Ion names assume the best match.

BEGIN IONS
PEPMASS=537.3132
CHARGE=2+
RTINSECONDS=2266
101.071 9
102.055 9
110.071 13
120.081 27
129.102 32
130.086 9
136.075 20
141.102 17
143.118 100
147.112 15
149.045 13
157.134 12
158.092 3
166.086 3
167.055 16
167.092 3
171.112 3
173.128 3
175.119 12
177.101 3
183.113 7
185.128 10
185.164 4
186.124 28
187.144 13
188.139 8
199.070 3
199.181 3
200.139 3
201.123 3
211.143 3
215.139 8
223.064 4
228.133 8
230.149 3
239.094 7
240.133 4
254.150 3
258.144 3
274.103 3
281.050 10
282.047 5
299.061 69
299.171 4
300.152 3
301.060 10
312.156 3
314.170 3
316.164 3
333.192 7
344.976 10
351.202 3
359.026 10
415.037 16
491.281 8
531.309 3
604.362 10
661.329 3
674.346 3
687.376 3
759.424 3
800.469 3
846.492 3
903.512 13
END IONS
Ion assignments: 147.112 is y1 +K; 491.281 is y5; 604.362 is y6 +I; 846.492 is y8 +EI; 903.512 is y9 +G; 171.112 is b1 +[+57.0215]-L; 228.133 is b2 +G; 129.102 is y1-H2O; 130.086 is y1-NH3; 143.118 is a1; 200.139 is a2; 240.133 is int ISG-H2O; 258.144 is int ISG; 300.152 is int GEI; 102.055 is imm. E
Candidate peptides:
1) [+57.0215]-LGEIISGTVK (confidence 0.70)
Neutral mass: 1072.612 Da

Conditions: The enzyme used for digestion was trypsin. Acquired on Q Exactive with HCD.